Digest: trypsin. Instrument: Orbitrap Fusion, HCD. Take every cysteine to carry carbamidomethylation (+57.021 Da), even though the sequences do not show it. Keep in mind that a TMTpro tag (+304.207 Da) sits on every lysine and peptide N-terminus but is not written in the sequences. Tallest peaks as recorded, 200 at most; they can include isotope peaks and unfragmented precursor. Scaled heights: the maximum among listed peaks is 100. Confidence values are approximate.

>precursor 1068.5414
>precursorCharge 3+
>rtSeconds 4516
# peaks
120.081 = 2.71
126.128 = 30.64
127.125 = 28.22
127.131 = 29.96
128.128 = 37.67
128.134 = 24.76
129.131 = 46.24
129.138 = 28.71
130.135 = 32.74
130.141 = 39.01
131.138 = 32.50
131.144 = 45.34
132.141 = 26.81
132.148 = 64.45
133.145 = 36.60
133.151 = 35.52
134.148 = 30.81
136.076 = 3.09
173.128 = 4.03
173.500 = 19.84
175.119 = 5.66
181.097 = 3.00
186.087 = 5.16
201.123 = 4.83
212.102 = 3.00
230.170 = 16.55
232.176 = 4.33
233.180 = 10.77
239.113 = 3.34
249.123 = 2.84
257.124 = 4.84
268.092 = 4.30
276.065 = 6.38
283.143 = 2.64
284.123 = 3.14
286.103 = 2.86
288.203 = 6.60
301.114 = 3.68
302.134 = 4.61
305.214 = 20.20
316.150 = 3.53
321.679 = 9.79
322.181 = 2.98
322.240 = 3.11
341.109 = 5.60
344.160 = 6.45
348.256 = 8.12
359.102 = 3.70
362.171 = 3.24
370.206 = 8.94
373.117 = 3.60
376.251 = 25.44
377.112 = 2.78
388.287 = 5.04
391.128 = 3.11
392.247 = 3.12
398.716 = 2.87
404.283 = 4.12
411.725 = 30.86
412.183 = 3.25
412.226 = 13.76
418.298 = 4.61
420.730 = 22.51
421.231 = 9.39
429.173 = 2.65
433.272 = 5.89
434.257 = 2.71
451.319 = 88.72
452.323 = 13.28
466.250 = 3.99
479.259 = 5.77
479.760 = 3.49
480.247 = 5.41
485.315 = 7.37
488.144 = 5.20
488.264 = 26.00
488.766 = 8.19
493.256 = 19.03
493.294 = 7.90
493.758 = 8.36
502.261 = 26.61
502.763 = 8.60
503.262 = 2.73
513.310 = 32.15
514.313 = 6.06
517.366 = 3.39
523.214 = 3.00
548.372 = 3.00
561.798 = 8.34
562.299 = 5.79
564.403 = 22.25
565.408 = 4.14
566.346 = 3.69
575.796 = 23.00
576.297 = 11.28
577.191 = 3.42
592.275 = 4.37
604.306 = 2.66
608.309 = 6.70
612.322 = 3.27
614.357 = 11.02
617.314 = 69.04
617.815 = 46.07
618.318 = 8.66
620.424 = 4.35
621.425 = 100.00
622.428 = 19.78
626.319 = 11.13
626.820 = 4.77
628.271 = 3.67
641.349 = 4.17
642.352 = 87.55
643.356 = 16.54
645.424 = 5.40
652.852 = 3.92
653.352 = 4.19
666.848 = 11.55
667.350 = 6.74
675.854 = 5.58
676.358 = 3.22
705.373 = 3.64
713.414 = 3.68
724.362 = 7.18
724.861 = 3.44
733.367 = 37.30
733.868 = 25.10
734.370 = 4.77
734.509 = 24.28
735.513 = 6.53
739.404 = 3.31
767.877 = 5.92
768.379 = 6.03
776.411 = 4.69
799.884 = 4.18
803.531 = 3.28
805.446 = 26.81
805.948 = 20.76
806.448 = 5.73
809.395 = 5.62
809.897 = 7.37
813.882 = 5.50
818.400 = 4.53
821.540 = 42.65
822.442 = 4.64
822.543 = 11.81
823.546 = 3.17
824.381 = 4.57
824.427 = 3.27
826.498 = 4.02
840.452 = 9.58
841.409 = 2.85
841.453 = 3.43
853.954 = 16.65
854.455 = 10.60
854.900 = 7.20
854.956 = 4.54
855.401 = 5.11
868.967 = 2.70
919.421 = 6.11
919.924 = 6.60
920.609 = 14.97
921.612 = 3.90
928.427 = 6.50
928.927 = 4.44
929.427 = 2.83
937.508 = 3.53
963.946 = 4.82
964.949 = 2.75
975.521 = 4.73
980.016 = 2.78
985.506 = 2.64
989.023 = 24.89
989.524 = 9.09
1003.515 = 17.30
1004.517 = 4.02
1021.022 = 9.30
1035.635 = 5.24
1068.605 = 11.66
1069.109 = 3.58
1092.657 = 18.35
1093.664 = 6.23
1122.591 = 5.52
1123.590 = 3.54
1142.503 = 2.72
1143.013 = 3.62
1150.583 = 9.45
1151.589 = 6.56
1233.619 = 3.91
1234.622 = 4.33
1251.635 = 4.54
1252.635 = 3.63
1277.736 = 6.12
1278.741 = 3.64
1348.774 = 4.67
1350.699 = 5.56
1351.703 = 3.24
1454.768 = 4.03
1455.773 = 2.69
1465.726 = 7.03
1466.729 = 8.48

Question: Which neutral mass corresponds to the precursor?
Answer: Neutral mass = 3 × (m/z − 1.00728) = 3202.602 Da.

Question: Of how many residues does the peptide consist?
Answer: 24 amino acid residues.

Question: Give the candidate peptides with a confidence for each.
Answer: AHEPTYFTVDCTEAGQGDVSIGIK
Reliability: almost certain, 99%

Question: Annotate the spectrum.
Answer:
immonium F	120.08
reporter ion	126.13
reporter ion	127.13
reporter ion	127.13
reporter ion	128.13
reporter ion	128.13
reporter ion	129.13
reporter ion	129.14
reporter ion	130.14
reporter ion	130.14
reporter ion	131.14
reporter ion	131.14
reporter ion	132.14
reporter ion	132.15
reporter ion	133.15
reporter ion	133.15
reporter ion	134.15
immonium Y	136.08
internal TV-CO	173.13
internal GQ	186.09
internal TV	201.12
internal FT	249.12
internal AGQ	257.12
internal DC	276.07
internal TEA-H2O	284.12
internal QGD	301.11
internal TEA	302.13
whole tag	305.21
internal TVD	316.15
b(3)²⁺	321.68
b(3)²⁺ isotope	322.18
internal PTY-H2O	344.16
a(1)	348.26
internal DCT-H2O	359.10
internal PTY	362.17
b(4)²⁺	370.21
internal CTE-H2O	373.12
b(1)	376.25
internal DCT	377.11
internal CTE	391.13
b(5)-H2O²⁺	411.73
internal TYF	412.18
b(5)-H2O²⁺ isotope	412.23
b(5)²⁺	420.73
b(5)²⁺ isotope	421.23
y(1)	451.32
y(1) isotope	452.32
a(2)	485.32
b(6)-H2O²⁺	493.26
b(6)-H2O²⁺ isotope	493.76
b(6)²⁺	502.26
b(6)²⁺ isotope	502.76
b(6)²⁺ 2nd isotope	503.26
b(2)	513.31
b(2) isotope	514.31
y(2)	564.40
y(2) isotope	565.41
b(7)²⁺	575.80
b(7)²⁺ isotope	576.30
a(3)	614.36
b(8)-H2O²⁺	617.31
b(8)-H2O²⁺ isotope	617.82
b(8)-H2O²⁺ 2nd isotope	618.32
y(3)	621.43
y(3) isotope	622.43
b(8)²⁺	626.32
b(8)²⁺ isotope	626.82
b(3)	642.35
b(3) isotope	643.36
b(9)-H2O²⁺	666.85
b(9)-H2O²⁺ isotope	667.35
b(9)²⁺	675.85
b(9)²⁺ isotope	676.36
b(10)-H2O²⁺	724.36
b(10)-H2O²⁺ isotope	724.86
b(10)²⁺	733.37
b(10)²⁺ isotope	733.87
b(10)²⁺ 2nd isotope	734.37
y(4)	734.51
y(4) isotope	735.51
b(4)	739.40
y(5)-H2O	803.53
y(5)	821.54
b(5)-H2O	822.44
y(5) isotope	822.54
y(5) 2nd isotope	823.55
b(5)	840.45
b(5) isotope	841.45
b(12)-H2O²⁺	854.90
b(12)-H2O²⁺ isotope	855.40
b(13)-H2O²⁺	919.42
b(13)-H2O²⁺ isotope	919.92
y(6)	920.61
y(6) isotope	921.61
b(13)²⁺	928.43
b(13)²⁺ isotope	928.93
b(13)²⁺ 2nd isotope	929.43
b(14)²⁺	963.95
a(6)	975.52
b(6)-H2O	985.51
b(6)	1003.52
b(6) isotope	1004.52
y(7)	1035.64
y(8)	1092.66
y(8) isotope	1093.66
a(7)	1122.59
a(7) isotope	1123.59
b(18)²⁺	1142.50
b(18)²⁺ isotope	1143.01
b(7)	1150.58
b(7) isotope	1151.59
b(8)-H2O	1233.62
b(8)-H2O isotope	1234.62
b(8)	1251.64
b(8) isotope	1252.64
y(10)	1277.74
y(10) isotope	1278.74
y(11)	1348.77
b(9)	1350.70
b(9) isotope	1351.70
b(10)	1465.73
b(10) isotope	1466.73

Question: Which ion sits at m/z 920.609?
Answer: m/z 920.609 represents y(6), namely the last 6 residues (VSIGIK), charge 1+.

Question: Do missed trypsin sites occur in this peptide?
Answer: It has none.